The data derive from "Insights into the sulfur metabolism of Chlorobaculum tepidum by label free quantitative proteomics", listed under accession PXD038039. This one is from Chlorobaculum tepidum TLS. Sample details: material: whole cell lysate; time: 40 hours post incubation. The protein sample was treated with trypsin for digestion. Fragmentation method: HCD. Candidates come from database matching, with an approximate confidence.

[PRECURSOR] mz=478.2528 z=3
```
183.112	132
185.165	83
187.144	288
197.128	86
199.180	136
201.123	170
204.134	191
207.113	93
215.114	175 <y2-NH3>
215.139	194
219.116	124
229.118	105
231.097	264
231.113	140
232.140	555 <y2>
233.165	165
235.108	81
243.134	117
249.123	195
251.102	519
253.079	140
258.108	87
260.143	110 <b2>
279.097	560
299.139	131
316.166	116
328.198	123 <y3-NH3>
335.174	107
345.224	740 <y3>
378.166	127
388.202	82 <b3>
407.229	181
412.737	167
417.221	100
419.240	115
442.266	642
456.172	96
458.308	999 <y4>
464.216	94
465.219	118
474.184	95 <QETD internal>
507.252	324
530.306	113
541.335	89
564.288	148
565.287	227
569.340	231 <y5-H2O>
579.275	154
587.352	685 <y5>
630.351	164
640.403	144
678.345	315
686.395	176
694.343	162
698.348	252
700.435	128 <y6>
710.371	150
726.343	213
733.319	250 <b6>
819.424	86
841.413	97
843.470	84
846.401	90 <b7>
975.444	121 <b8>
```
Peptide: MKQETDLELLGR, very high
Modified residues: none
Molecular formula: C60H105N17O21S
Monoisotopic mass: 1431.7392 Da
Mass error: -1.8 ppm
Intensity explained: 33%
Bond coverage: 7 of 11
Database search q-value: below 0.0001
Species: Chlorobaculum tepidum
Precursor neutral mass: 1431.737 Da